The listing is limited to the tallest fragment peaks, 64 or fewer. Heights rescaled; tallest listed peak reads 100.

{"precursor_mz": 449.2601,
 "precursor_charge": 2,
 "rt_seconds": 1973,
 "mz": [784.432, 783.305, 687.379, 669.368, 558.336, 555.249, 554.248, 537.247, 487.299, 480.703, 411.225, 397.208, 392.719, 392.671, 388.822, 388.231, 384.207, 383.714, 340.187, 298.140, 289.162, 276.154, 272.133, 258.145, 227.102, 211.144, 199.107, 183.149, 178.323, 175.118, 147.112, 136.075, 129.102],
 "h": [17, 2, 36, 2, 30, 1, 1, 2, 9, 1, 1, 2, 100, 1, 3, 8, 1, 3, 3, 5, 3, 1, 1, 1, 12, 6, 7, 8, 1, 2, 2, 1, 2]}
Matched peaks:
175.118  y1
289.162  y2
388.231  y3
487.299  y4
558.336  y5
687.379  y6
784.432  y7
392.719  y7^2
211.144  b2
340.187  b3
411.225  b4
272.133  y2-NH3
669.368  y6-H2O
383.714  y7-H2O^2
384.207  y7-NH3^2
183.149  a2
199.107  internal PE-CO
227.102  internal PE
298.140  internal PEA
397.208  internal PEAV
Leading candidate: LPEAVVNR, 0.99
Modified residues: none | Molecular formula: C39H68N12O12 | Error: -2.6 ppm | Intensity explained: 93% | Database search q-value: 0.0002 | Observed mass: 896.506 Da

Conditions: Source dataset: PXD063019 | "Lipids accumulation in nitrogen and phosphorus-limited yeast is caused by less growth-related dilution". The study covers Yarrowia lipolytica and Rhodotorula toruloides. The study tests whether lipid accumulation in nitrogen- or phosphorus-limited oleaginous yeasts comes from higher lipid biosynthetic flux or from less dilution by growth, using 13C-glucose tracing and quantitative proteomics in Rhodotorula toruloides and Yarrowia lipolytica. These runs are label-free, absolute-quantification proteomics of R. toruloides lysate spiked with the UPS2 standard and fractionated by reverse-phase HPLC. Digestion was done with trypsin. MS2 fragmentation method: HCD.